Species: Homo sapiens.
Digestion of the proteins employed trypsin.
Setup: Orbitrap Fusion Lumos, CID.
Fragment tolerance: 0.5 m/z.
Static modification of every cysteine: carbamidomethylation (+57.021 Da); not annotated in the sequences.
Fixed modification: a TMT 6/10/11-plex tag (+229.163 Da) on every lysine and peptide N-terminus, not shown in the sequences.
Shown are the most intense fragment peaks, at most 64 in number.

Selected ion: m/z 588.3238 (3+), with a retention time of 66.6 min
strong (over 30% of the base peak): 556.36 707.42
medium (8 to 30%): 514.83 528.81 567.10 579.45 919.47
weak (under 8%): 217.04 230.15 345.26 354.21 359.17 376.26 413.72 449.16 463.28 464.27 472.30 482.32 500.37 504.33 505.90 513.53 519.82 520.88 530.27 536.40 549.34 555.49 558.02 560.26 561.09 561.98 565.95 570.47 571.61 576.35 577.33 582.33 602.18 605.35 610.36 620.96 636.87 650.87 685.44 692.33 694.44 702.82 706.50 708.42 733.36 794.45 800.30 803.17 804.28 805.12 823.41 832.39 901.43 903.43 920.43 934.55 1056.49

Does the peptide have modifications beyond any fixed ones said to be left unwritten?
No modifications to list.

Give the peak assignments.
354.21 [y4++] | 376.26 [y1] | 463.28 [y2] | 464.27 [y2 13C] | 472.30 [b2] | 519.82 [b7-H2O++] | 528.81 [b7++] | 582.33 [precursor-H2O+++] | 610.36 [y3] | 707.42 [y4] | 708.42 [y4 13C] | 832.39 [b5] | 901.43 [b6-H2O] | 919.47 [b6] | 920.43 [b6 13C] | 1056.49 [b7]

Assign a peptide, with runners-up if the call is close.
ELLSCSHPFSK
Estimated confidence: confident